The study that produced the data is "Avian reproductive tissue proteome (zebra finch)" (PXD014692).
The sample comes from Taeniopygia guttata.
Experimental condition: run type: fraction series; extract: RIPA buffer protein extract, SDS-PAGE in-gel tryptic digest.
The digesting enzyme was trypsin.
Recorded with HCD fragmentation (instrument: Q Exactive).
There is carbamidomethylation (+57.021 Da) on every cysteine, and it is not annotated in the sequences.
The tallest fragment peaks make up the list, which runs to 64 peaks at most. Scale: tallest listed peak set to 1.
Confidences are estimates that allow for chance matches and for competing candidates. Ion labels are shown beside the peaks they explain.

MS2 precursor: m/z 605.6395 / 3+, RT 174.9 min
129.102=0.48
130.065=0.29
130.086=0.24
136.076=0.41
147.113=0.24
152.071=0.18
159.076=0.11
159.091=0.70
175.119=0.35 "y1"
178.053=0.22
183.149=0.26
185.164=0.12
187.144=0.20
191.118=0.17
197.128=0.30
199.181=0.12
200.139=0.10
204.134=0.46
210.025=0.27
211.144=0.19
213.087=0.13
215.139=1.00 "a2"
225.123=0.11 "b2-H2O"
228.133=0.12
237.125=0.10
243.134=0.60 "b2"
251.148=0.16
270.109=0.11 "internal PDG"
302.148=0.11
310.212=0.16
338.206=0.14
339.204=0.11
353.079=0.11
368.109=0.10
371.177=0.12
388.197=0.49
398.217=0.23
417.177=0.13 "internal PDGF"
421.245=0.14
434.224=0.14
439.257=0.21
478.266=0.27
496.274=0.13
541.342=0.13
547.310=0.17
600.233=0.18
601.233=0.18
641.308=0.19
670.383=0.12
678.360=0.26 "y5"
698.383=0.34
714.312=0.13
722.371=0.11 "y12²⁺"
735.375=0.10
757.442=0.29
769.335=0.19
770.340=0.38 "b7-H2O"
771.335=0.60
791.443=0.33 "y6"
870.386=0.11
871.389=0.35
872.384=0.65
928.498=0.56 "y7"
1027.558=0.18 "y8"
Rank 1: IEEPDGFVHLENFLR
Match confidence: almost certain
Other contenders: nothing close
Bonds covered: 7 of 14
From protein: EF-hand calcium binding domain 2 (EFCAB2, A0A674GKF8)
Residues: 62-76
Stretches of unproven order: I1-E2, P4-F7, E11-L14